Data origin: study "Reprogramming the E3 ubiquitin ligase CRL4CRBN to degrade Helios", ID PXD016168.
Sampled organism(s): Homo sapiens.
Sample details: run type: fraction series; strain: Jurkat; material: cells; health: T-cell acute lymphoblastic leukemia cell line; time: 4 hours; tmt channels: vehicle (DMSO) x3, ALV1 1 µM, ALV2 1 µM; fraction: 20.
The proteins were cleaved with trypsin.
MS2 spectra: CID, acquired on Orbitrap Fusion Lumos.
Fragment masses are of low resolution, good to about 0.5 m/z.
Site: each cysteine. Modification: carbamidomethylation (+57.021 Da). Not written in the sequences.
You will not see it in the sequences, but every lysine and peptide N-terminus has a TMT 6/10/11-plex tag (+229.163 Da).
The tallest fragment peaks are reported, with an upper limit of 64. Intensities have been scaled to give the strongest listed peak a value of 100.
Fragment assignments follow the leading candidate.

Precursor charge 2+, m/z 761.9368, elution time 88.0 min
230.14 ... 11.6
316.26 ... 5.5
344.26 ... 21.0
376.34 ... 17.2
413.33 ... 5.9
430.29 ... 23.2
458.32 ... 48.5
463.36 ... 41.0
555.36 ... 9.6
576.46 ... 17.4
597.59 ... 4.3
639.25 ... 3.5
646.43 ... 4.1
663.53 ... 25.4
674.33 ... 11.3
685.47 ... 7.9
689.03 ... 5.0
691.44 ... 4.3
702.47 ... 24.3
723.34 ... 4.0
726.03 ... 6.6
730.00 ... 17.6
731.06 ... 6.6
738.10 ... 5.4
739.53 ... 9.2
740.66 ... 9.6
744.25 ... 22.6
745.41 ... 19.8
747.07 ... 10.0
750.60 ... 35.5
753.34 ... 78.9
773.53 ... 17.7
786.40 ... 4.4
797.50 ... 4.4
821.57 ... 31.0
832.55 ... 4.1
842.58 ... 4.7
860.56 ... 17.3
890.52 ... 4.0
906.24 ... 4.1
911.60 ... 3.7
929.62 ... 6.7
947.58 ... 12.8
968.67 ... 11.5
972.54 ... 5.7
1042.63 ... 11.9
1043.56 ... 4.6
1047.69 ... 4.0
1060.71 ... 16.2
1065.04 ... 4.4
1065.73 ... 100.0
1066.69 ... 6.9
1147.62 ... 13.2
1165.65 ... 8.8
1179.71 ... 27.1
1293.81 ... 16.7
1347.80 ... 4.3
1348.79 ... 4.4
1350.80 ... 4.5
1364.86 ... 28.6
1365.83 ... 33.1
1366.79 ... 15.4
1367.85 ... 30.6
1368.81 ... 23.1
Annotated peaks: y1 +K at 376.34; y2 +S at 463.36; y3 +I at 576.46; y4 +S at 663.53; y5 +S at 750.60; y6 +A at 821.57; y7 +F at 968.67; y8 +P at 1065.73; y9 +N at 1179.71; b1 +N at 344.26; b2 +N at 458.32; b3 +P at 555.36; b4 +F at 702.47; b5 +A at 773.53; b6 +S at 860.56; b7 +S at 947.58; b8 +I at 1060.71; b9 +S at 1147.62; y4-NH3 at 646.43; y8-H2O at 1047.69; b4-NH3 at 685.47; b6-H2O at 842.58; b7-H2O at 929.62; b8-H2O at 1042.63; a1 at 316.26; a2 at 430.29; a6 at 832.55; p-H2O²⁺ at 753.34; y8 M+1 at 1066.69
Proposed sequence: NNPFASSISK
Probability: 0.99
Calculated mass: 1521.8557 Da; Share of listed intensity explained: 64%; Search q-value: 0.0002; Protein: Ubinuclein-1 (UBN1, Q9NPG3); Organism: Homo sapiens; Precursor neutral mass: 1521.859 Da